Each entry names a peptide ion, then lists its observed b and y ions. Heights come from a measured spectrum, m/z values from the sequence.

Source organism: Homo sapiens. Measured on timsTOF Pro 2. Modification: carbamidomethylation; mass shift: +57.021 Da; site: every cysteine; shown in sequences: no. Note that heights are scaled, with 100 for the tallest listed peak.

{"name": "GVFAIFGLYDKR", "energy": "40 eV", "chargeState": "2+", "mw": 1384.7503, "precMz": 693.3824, "peak_mz": [303.214, 304.166, 375.203, 418.241, 488.287, 581.304, 635.355, 692.377, 694.388, 751.410, 805.461, 898.478, 1011.562, 1082.599, 1229.668], "height": [37, 38, 55, 17, 47, 46, 22, 32, 63, 47, 50, 100, 57, 73, 35], "assignment": ["y2", "b3", "b4", "y3", "b5", "y4", "b6", "b7", "y5", "y6", "b8", "y7", "y8", "y9", "y10"]}

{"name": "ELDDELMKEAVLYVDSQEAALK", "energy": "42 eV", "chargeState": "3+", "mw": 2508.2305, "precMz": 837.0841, "peak_mz": [402.271, 473.188, 562.285, 587.768, 602.230, 659.372, 715.314, 861.431, 960.500, 1123.563, 1273.598], "height": [46, 10, 73, 100, 33, 75, 36, 43, 21, 86, 34], "assignment": ["y4", "b4", "y10++", "b10++", "b5", "y6", "b6", "y8", "y9", "y10", "b11"]}

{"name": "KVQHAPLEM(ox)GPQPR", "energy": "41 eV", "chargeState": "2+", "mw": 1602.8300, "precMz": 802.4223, "peak_mz": [493.288, 564.325, 661.378, 774.462, 903.505, 1040.519, 1050.540, 1111.556], "height": [100, 91, 9, 78, 19, 22, 71, 37], "assignment": ["b4", "b5", "b6", "b7", "b8", "y9", "b9", "y10"]}

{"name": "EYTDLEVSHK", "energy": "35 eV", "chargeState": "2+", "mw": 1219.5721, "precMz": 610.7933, "peak_mz": [284.172, 371.204, 470.272, 509.188, 599.315, 622.272, 712.399, 751.314, 827.426, 850.383, 928.473, 1091.537], "height": [34, 30, 21, 18, 50, 12, 35, 21, 45, 37, 100, 20], "assignment": ["y2", "y3", "y4", "b4", "y5", "b5", "y6", "b6", "y7", "b7", "y8", "y9"]}

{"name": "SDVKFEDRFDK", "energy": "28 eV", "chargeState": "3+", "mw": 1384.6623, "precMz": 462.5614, "peak_mz": [302.135, 340.672, 405.193, 478.727, 542.775, 562.772, 565.309, 577.298, 592.309, 620.286, 649.822, 680.336, 809.379, 956.447, 1084.542], "height": [29, 54, 60, 45, 61, 100, 55, 18, 69, 32, 71, 57, 61, 32, 34], "assignment": ["b3", "y5++", "y6++", "y7++", "y8++", "b9++", "y4", "b5", "y9++", "b10++", "y10++", "y5", "y6", "y7", "y8"]}

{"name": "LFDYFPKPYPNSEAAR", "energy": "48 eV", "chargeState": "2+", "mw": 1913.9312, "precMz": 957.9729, "peak_mz": [376.187, 539.250, 647.311, 686.318, 744.363, 907.427, 911.466, 1004.480, 1132.575, 1171.582, 1229.627, 1376.696, 1654.786], "height": [85, 83, 100, 46, 28, 23, 32, 80, 42, 39, 47, 28, 9], "assignment": ["b3", "b4", "y6", "b5", "y7", "y8", "b7", "y9", "y10", "b9", "y11", "y12", "y14"]}

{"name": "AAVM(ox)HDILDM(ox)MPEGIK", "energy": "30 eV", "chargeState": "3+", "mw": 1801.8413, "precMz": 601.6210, "peak_mz": [317.218, 321.139, 543.314, 641.271, 674.354, 707.839, 754.355, 821.390, 830.891, 866.409, 867.439, 936.417, 982.466, 1049.501, 1129.502, 1260.542], "height": [37, 54, 37, 48, 34, 37, 45, 25, 100, 51, 42, 33, 29, 28, 57, 35], "assignment": ["y3", "b6++", "y5", "b6", "y6", "y12++", "b7", "y7", "y14++", "y15++", "b8", "y8", "b9", "y9", "b10", "b11"]}

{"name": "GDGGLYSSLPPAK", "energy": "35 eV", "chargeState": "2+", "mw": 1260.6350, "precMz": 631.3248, "peak_mz": [315.203, 400.183, 412.255, 525.340, 563.246, 612.372, 650.278, 699.404, 862.467], "height": [72, 65, 82, 53, 8, 40, 54, 52, 100], "assignment": ["y3", "b5", "y4", "y5", "b6", "y6", "b7", "y7", "y8"]}

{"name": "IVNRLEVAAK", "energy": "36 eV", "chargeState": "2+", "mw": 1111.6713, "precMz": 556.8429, "peak_mz": [218.150, 289.187, 483.304, 596.388, 725.430, 824.499, 895.536, 900.526, 966.573], "height": [93, 66, 83, 100, 68, 57, 68, 55, 64], "assignment": ["y2", "y3", "b4", "b5", "b6", "b7", "b8", "y8", "b9"]}

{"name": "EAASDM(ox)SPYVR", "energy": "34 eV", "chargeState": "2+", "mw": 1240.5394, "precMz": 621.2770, "peak_mz": [274.187, 437.251, 474.183, 534.303, 621.336, 708.250, 768.371, 883.398, 968.367, 970.430, 1041.467], "height": [35, 42, 52, 50, 55, 23, 100, 32, 23, 29, 26], "assignment": ["y2", "y3", "b5", "y4", "y5", "b7", "y6", "y7", "b9", "y8", "y9"]}